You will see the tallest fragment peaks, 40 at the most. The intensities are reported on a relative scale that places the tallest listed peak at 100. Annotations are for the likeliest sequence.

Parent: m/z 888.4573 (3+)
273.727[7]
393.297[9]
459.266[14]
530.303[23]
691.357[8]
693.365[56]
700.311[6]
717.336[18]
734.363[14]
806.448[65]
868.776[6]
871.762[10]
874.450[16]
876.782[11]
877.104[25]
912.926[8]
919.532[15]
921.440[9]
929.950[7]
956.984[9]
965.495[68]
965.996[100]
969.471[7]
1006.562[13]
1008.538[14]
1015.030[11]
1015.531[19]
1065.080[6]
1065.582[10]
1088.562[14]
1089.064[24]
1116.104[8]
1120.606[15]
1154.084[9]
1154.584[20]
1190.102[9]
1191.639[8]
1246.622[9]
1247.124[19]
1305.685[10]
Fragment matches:
- y4+, 459.266
- y5+, 530.303
- y6+, 693.365
- b6-NH3+, 717.336
- b6+, 734.363
- y7+, 806.448
- y8+, 919.532
- y17-NH3++, 956.984
- y17++, 965.495
- y17++ iso1, 965.996
- y9+, 1006.562
- y18++, 1015.030
- y18++ iso1, 1015.531
- y19++, 1088.562
- y19++ iso1, 1089.064
- y10+, 1120.606
- y20++, 1154.084
- y20++ iso1, 1154.584
- y11+, 1191.639
- y22++, 1246.622
- y22++ iso1, 1247.124
- y12+, 1305.685
Potential peptides:
1. [Carbamyl]-KNAMFVPHYNLNANSIIYALNGR | high
Monoisotopic mass: 2662.3438 Da; Mass error: +2.3 ppm; Matched intensity: 76%; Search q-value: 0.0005; Order not fixed by the main ion series: N2-A3, P7-L11, L20-R23

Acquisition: Cleavage enzyme: trypsin. The spectra come from LTQ Orbitrap, and fragmentation was by CID.